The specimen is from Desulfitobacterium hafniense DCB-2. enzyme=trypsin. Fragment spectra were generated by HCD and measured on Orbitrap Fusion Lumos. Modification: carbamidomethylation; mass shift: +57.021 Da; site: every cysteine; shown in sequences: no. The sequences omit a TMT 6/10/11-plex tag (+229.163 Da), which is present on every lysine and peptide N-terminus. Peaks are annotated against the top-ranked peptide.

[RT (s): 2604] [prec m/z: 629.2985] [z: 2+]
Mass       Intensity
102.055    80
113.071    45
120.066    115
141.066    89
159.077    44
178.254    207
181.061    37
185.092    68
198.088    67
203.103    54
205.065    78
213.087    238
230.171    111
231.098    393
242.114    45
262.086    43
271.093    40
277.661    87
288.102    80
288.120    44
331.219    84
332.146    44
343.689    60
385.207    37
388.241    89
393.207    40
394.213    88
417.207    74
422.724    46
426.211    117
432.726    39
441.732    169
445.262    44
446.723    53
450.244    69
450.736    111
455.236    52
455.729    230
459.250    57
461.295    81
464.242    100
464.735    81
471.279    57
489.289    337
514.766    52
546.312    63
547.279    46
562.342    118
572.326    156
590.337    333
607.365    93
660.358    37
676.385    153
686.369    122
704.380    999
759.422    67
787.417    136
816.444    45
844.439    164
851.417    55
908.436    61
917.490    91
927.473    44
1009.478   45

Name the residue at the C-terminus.
T, that is, threonine.

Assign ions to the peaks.
120.066 (y1), 331.219 (b1), 388.241 (b2), 489.289 (b3), 590.337 (b4), 704.380 (b5), 851.417 (b6), 908.436 (b7), 1009.478 (b8), 102.055 (y1-H2O), 231.098 (y2-H2O), 332.146 (y3-H2O), 471.279 (b3-H2O), 572.326 (b4-H2O), 686.369 (b5-H2O), 787.417 (b6-CH4SO), 844.439 (b7-CH4SO), 461.295 (a3), 562.342 (a4), 676.385 (a5), 141.066 (internal GT-H2O), 159.077 (internal GT), 185.092 (internal TT-H2O), 203.103 (internal TT), 205.065 (internal M(ox)G), 262.086 (internal NM(ox)), 288.120 (internal GTE), 230.171 (intact tag)

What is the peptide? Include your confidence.
1) TGTTNM(ox)GTET (confidence 99%)

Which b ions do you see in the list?
b1, b2, b3, b4, b5, b6, b7 and b8.

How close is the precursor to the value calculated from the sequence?
The expected m/z is 629.2951, making the error +5.3 ppm.

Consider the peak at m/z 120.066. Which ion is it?
m/z 120.066, ion y1, the last residue (T), charge 1+.

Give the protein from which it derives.
Putative cell wall binding repeat 2-containing protein (Dhaf_4483, B8FWI6), residues 819 to 828.